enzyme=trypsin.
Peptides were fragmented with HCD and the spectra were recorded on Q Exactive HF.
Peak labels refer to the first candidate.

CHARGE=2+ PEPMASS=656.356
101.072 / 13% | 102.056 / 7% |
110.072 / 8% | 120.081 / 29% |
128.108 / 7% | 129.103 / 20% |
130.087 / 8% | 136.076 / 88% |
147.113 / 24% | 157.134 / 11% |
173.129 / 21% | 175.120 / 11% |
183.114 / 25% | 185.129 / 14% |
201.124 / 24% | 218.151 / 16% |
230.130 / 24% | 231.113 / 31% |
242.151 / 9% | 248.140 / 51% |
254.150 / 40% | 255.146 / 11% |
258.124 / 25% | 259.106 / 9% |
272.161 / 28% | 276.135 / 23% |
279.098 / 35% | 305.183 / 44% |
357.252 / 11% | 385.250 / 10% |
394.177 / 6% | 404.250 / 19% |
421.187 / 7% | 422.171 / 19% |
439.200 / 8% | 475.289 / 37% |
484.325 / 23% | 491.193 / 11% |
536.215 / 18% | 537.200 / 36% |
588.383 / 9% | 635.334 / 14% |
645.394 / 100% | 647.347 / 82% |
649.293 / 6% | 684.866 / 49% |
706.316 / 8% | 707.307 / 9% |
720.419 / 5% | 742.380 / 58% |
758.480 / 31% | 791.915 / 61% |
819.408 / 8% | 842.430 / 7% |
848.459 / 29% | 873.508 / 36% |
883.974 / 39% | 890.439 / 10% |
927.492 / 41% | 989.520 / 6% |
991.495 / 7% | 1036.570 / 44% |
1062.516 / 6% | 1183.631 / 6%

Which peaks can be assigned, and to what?
| m/z | ion |
|---|---|
| 147.113 | y1 |
| 218.151 | y2 |
| 305.183 | y3 |
| 404.250 | y4 |
| 475.289 | y5 |
| 645.394 | y7 |
| 758.480 | y8 |
| 873.508 | y9 |
| 1036.570 | y10 |
| 1183.631 | y11 |
| 276.135 | b2 |
| 439.200 | b3 |
| 129.103 | y1-18 |
| 130.087 | y1-17 |
| 201.124 | y2-17 |
| 258.124 | b2-18 |
| 259.106 | b2-17 |
| 421.187 | b3-18 |
| 422.171 | b3-17 |
| 536.215 | b4-18 |
| 537.200 | b4-17 |
| 706.316 | b6-18 |
| 707.307 | b6-17 |
| 819.408 | b7-18 |
| 890.439 | b8-18 |
| 989.520 | b9-18 |
| 101.072 | a1 |
| 248.140 | a2 |
| 647.347 | prec-18^2+ |
| 157.134 | int. IA-28 |
| 185.129 | int. IA |
| 242.151 | int. GIA |
| 279.098 | int. YD |
| 120.081 | Imm-F |
| 136.076 | Imm-Y |

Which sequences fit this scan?
QFYDIGIAVSAK [almost certain]

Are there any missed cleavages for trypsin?
The peptide contains none.

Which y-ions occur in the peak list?
y1, y2, y3, y4, y5, y7, y8, y9, y10 and y11.